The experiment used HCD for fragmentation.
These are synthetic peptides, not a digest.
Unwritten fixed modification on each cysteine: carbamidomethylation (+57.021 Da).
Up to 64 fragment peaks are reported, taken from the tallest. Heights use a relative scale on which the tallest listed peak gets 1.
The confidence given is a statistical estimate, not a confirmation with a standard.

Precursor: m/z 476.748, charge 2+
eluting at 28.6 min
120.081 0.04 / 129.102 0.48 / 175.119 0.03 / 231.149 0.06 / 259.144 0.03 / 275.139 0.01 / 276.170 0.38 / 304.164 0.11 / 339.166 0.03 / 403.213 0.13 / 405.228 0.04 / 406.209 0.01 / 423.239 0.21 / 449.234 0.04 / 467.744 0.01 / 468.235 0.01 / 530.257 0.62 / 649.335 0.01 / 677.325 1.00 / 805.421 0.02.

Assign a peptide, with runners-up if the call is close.
FKFPEER
Match probability: 99%

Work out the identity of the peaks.
- y1, 175.119
- y2, 304.164
- y4, 530.257
- y5, 677.325
- y5 2+, 339.166
- y6, 805.421
- y6 2+, 403.213
- b2, 276.170
- b3, 423.239
- b5, 649.335
- b2-NH3, 259.144
- b3-H2O, 405.228
- b3-NH3, 406.209
- precursor-H2O 2+, 467.744
- precursor-NH3 2+, 468.235
- imm(F), 120.081

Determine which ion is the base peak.
At m/z 677.325: y5, corresponding to the last 5 residues (FPEER), charge 1+.